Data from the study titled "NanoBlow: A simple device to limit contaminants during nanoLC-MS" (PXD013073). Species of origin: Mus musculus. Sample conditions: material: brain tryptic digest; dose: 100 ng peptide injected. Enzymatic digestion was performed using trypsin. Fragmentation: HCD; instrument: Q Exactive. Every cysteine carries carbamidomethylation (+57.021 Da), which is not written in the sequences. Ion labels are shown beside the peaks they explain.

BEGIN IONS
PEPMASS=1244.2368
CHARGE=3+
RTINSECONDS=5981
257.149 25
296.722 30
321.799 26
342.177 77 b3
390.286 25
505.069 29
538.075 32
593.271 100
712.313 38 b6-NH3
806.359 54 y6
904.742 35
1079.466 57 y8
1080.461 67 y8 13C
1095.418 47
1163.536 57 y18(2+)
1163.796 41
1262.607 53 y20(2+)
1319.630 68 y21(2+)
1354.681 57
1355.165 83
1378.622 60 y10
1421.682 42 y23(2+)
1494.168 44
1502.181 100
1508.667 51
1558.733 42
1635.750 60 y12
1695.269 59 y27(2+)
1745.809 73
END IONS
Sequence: NQVCNLCGFNPTPHLTEIQEWLCLNCQTQR
Assignment confidence: highly likely, 90%
Modified residues: only the fixed ones | Mass error: -0.6 ppm | Matched intensity: 45% | Bond coverage: 9 of 29 | Protein: Protein piccolo (Pclo, Q9QYX7) | Residues the ladder does not order: N1-V3, C4-C7, G8-F9, P11-T12, P13-I18, Q19-E20, W21-L22, C23-L24, N25-R30